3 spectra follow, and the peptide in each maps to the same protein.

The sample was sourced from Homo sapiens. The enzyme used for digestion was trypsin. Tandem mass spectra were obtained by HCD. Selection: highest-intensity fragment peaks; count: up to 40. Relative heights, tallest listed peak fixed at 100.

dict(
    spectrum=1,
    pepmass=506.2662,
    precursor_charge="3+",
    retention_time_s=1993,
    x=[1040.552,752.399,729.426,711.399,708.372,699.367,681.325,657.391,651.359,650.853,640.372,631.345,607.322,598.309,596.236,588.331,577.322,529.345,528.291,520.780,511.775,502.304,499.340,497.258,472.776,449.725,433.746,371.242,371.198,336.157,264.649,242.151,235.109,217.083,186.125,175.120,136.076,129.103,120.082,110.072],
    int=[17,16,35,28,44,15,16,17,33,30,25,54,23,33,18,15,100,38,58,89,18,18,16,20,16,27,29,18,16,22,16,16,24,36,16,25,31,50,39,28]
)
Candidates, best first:
- TN[+0.9840]FISSHTEKPVR (confident)
Annotation:
110.072	H immonium
120.082	F immonium
175.120	y1
186.125	y3^2+
217.083	b2
336.157	a3
371.242	y3
433.746	y7^2+
499.340	y4
511.775	y9-H2O^2+
520.780	y9^2+
577.322	y10^2+
650.853	y11^2+
651.359	y11^2+ isotope
699.367	y12-H2O^2+
708.372	y12^2+
729.426	y6
1040.552	y9

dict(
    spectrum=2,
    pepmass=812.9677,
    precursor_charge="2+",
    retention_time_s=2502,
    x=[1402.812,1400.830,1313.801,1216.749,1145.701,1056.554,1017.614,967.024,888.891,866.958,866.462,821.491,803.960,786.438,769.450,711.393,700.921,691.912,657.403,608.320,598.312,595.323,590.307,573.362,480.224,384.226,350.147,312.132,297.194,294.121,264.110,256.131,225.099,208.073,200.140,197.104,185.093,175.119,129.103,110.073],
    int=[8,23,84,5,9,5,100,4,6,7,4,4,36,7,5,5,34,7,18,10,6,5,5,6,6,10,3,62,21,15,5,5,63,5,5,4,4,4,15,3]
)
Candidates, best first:
- SHSPAKPVLIFVSSR (confident)
Annotation:
110.073	H immonium
175.119	y1
185.093	internal SP
197.104	a2
200.140	internal AK
225.099	b2
256.131	internal SPA
294.121	b3-H2O
297.194	internal PAK
312.132	b3
384.226	internal SPAK
480.224	b5
573.362	y10^2+
590.307	b6-H2O
595.323	y5
608.320	b6
657.403	y12^2+
691.912	y13-H2O^2+
700.921	y13^2+
769.450	y14^2+
803.960	precursor-H2O^2+
821.491	y7
1017.614	y9
1145.701	y10
1216.749	y11
1313.801	y12
1400.830	y13

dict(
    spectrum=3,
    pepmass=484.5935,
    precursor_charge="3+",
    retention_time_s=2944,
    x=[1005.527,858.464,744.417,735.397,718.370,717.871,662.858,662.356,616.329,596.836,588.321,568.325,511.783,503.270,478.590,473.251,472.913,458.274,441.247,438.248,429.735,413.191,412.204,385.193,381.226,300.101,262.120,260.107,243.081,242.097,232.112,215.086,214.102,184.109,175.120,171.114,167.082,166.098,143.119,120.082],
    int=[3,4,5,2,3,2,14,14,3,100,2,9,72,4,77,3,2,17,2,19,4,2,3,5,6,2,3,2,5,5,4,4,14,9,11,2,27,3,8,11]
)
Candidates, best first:
- QMGLFNFRPSVR (confident)
Annotation:
120.082	F immonium
143.119	internal GL-CO
171.114	internal GL
175.120	y1
232.112	a2
242.097	b2-H2O
243.081	b2-NH3
260.107	b2
262.120	internal FN
300.101	b3-NH3
381.226	y6^2+
412.204	b4-H2O
413.191	b4-NH3
429.735	y7-NH3^2+
438.248	y7^2+
441.247	y4-NH3
458.274	y4
478.590	precursor-H2O^3+
503.270	y8-NH3^2+
511.783	y8^2+
568.325	y9^2+
588.321	y10-NH3^2+
596.836	y10^2+
662.356	y11^2+
662.858	y11^2+ isotope
744.417	y6-NH3
858.464	y7-NH3
1005.527	y8-NH3

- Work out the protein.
  Activating signal cointegrator 1 complex subunit 3 (ASCC3, Q8N3C0).